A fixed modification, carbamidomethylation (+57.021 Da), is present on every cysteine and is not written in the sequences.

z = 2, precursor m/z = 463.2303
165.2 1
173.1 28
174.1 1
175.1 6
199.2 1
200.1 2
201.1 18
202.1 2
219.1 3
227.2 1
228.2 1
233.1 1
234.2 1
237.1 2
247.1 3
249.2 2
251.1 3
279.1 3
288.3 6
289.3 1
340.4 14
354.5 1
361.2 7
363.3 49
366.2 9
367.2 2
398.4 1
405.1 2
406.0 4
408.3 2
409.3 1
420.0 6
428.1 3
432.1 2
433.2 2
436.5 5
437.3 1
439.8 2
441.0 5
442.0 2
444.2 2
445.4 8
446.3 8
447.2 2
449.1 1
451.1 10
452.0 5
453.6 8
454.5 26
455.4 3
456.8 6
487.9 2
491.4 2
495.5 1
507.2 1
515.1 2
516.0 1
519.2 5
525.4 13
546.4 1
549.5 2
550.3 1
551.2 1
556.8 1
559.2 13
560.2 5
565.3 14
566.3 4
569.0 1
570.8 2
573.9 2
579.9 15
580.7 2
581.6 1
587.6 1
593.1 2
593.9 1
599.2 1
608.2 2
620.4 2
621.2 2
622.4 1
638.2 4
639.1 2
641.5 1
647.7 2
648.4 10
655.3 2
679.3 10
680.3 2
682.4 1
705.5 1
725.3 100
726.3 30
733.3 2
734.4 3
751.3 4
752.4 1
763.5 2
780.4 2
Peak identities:
m/z 175.1: y1 +R
m/z 288.3: y2 +L
m/z 451.1: y3 +Y
m/z 565.3: y4 +N
m/z 725.3: y5 +C
m/z 363.3: y5 2+
m/z 201.1: b2 +SI
m/z 361.2: b3 +C
m/z 638.2: b5 +NY
m/z 751.3: b6 +L
m/z 621.2: b5-NH3
m/z 733.3: b6-H2O
m/z 734.4: b6-NH3
m/z 173.1: a2
m/z 454.5: parent-H2O 2+
m/z 566.3: y4 isotope
m/z 639.1: b5 isotope
m/z 726.3: y5 isotope
m/z 752.4: b6 isotope
Matches:
* SICNYLR, 99%
PTMs: only the fixed ones; Formula: C39H64N12O12S; Precursor error: -2.9 ppm; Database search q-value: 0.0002; Precursor neutral mass: 924.446 Da; Stretches of unproven order: S1-I2

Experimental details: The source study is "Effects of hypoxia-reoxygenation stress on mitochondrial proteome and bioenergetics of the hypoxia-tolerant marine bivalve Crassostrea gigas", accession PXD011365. Source organism: Magallana gigas. Experimental condition: material: gill mitochondria; extract: phosphoprotein-enriched mitochondrial proteins. Enzyme used for proteolysis: trypsin. Low-resolution MS/MS; allow 0.5 m/z on fragment masses.